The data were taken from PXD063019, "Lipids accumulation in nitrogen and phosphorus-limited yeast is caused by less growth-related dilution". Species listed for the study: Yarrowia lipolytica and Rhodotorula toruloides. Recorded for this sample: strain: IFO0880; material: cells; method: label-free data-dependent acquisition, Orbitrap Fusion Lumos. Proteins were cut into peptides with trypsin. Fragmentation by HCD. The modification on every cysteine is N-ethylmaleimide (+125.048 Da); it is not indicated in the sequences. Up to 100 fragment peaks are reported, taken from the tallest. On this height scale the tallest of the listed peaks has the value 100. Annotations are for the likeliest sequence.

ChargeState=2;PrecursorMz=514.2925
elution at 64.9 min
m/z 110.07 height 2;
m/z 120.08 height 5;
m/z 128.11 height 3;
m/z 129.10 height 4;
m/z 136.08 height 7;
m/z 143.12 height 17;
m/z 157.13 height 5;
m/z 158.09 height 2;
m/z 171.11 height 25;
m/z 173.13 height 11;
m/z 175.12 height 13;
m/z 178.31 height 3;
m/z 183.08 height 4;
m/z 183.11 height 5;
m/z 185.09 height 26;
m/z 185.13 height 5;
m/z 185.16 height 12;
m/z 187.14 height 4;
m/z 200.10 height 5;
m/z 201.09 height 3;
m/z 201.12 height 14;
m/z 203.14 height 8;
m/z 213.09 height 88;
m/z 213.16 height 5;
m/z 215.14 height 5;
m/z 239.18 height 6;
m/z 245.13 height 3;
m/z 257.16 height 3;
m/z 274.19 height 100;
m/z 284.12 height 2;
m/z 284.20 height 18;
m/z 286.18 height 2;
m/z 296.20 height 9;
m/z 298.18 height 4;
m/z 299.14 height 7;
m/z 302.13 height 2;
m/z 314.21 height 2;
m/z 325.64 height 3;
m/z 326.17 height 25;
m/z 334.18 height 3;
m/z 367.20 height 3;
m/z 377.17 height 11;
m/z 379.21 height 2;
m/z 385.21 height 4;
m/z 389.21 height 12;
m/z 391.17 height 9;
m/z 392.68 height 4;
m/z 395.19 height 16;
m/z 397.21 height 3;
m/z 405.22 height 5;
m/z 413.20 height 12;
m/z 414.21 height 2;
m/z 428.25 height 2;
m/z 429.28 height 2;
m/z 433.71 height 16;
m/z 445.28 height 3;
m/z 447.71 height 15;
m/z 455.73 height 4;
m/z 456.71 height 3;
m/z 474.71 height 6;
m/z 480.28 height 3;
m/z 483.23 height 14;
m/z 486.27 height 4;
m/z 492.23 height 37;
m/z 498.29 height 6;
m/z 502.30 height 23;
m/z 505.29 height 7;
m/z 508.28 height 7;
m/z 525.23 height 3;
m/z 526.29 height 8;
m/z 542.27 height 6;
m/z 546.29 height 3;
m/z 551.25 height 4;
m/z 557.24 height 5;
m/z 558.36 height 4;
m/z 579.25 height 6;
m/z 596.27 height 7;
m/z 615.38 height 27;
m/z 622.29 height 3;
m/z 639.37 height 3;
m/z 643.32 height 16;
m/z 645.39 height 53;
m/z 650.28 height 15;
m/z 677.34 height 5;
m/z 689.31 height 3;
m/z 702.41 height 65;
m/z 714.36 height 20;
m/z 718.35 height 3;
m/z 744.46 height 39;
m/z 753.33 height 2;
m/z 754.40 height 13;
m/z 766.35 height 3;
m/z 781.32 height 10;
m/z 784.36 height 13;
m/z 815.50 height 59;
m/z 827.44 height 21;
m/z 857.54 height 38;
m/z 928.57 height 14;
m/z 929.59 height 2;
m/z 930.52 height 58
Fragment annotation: 274.19 y2; 213.09 b2; 702.41 y6; 815.50 y7; 930.52 y8; 615.38 y5; 185.09 a2; 326.17 b3; 502.30 y4; 395.19 b4-H2O; 201.12 internal LS; 754.40 b7; 175.12 y1; 389.21 y3; 413.20 b4; 173.13 internal LS-CO; 296.20 internal LSL-H2O; 526.29 b5; 505.29 precursor-H2O++; 508.28 b5-H2O; 498.29 a5; 183.11 internal LS-H2O; 385.21 a4; 298.18 a3; 639.37 b6; 257.16 y2-NH3; 158.09 y1-NH3; 314.21 internal LSL
Sequence: PDLSLIDVR
Reliability: 99%
Molecular formula: C45H78N12O15; Error: -0.5 ppm; Explained intensity: 50%; Bonds covered: 8 of 8; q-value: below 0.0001; Protein match: Uncharacterized protein (AAT19DRAFT_11323, A0A2S9ZXV3); Residues: 74-82; Protein's organism: Rhodotorula toruloides; Precursor neutral mass: 1026.570 Da; Order taken from the database: none